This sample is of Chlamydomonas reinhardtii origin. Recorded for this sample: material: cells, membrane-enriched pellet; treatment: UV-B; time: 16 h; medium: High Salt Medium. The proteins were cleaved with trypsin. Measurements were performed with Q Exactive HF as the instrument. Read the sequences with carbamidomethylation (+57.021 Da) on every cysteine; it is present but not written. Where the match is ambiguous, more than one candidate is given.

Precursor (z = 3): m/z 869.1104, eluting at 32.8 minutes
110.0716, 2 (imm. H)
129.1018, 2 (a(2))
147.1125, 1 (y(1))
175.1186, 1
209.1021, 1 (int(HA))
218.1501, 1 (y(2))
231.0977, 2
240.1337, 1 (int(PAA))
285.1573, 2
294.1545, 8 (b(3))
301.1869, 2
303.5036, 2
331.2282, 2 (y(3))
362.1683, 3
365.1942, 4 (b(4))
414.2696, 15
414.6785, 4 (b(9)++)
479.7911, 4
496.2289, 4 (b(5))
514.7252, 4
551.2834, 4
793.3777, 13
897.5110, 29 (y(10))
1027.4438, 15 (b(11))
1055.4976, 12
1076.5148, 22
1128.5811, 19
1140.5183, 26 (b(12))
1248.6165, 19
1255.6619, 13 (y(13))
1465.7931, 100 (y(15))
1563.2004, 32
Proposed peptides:
* GVHAMGGM[+15.9949]AAQIPIKDDPAANAAALAK (confidence 85%)
* GVHAM[+15.9949]GGMAAQIPIKDDPAANAAALAK (confidence 5%)
PTMs: oxidation on M8; Matched intensity: 58%; Bonds covered: 11 of 26; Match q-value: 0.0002; Protein's organism: Chlamydomonas reinhardtii